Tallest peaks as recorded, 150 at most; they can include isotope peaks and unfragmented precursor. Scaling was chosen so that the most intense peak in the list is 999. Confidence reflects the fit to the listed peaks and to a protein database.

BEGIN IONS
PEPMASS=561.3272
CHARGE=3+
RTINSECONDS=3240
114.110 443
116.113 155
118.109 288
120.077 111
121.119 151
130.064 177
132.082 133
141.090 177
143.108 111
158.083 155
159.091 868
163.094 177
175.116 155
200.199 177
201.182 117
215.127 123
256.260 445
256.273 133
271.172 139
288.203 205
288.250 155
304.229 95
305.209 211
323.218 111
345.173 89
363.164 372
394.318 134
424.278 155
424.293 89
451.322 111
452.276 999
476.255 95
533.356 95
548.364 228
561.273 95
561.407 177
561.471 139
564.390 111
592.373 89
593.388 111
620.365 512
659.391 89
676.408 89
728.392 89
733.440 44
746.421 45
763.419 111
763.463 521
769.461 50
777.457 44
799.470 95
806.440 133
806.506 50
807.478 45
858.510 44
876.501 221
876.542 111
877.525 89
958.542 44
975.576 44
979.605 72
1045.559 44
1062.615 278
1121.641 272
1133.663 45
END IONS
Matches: {"[+304.2054]-FPAWISQFLLR": 0.99}
Mods: an iTRAQ 8-plex tag on the N-terminus; Monoisotopic mass: 1680.9659 Da; Mass error: -3.6 ppm; Intensity explained: 51%; Cleavages seen: 8 of 10; Protein: SUN domain-containing protein (SUN2, A0ABI7YQ98); Location: 483-493; Organism: Felis catus
Labelled peaks: 175.116: y1 | 288.203: y2 | 548.364: y4 | 676.408: y5 | 876.542: y7 | 1062.615: y8 | 1133.663: y9 | 452.276: b1 | 620.365: b3 | 806.440: b4 | 271.172: y2-NH3 | 659.391: y5-NH3 | 746.421: y6-NH3 | 858.510: y7-H2O | 1045.559: y8-NH3 | 424.293: a1 | 592.373: a3 | 363.164: SQF internal | 159.091: immonium W | 305.209: cleaved tag | 114.110: reporter ion | 116.113: reporter ion | 118.109: reporter ion | 121.119: reporter ion

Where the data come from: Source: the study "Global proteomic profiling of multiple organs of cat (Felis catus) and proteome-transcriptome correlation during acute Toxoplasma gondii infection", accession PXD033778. The biological source of the sample is Felis catus. Conditions of this sample: time: 7 days post-infection. Protease for the digest: trypsin. These spectra were measured on TripleTOF 5600.